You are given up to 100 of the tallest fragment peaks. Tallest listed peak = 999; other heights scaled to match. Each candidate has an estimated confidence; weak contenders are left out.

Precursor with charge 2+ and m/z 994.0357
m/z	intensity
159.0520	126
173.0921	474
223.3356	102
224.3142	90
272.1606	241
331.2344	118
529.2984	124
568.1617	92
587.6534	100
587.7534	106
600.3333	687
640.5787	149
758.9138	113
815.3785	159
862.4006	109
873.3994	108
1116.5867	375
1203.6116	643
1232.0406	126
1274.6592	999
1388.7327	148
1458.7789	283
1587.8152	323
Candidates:
- TAVKEAIASGMQQQNVALK (prob. 99%)
Chemical formula: C84H147N25O28S; Calculated mass: 1986.0568 Da; Precursor mass error: +0.0 ppm; Cleavages seen: 9 of 18; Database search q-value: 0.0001; Source protein: Uncharacterized protein (NVIE_004690, A0A060HH37); Location: 49-67
Annotated peaks:
- y12, 1274.6592
- b6, 600.3333
- y11, 1203.6116
- b2, 173.0921
- y10, 1116.5867
- y15, 1587.8152
- y14, 1458.7789
- b3, 272.1606
- b5, 529.2984
- y3, 331.2344

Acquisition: Sample from Nitrososphaera viennensis EN76. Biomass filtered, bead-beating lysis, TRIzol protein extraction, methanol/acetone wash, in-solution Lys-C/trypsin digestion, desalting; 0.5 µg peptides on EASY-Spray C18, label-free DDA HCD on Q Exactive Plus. Sample conditions: strain: EN76; material: cells; treatment: copper limitation (TETA chelator); time: 13 days; extract: TRIzol protein extract. Protease used: trypsin. Note that the instrument was Q Exactive Plus. Fragment peaks have been charge-reduced to 1+ wherever their charge could be determined.